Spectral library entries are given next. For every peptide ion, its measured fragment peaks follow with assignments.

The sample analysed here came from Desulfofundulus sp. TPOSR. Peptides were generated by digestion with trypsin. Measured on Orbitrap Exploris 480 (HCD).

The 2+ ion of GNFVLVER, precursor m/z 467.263
110.0717:0.020
116.0713:0.016
120.0812:0.348 imm F
127.0506:0.094
129.1026:0.051
136.0762:0.016
144.0773:0.017 a2
155.0456:0.101 b2-17
172.0723:0.343 b2
175.1197:0.175 y1
185.1657:0.050 int(VL-28)
213.1609:0.039 int(VL)
219.1503:0.099 int(FV-28)
247.1453:0.035 int(FV)
262.1202:0.016 int(NF)
269.1248:0.028
274.1195:0.118
287.1370:0.037 y2-17
291.1457:0.026 a3
302.1145:0.039 b3-17
304.1622:0.070 y2
319.1413:0.180 b3
355.1785:0.036
360.2275:0.017 int(FVL)
363.6907:0.022
373.1886:0.197
386.2049:0.016 y3-17
401.1826:0.022 b4-17
403.2313:0.217 y3
418.2093:0.020 b4
449.7469:0.016
486.2692:0.016
499.2900:0.029 y4-17
516.3156:1.000 y4
615.3848:0.483 y5
662.3669:0.026
726.3664:0.029
762.4529:0.281 y6
775.4377:0.016
776.4336:0.018
Assignment confidence: 0.99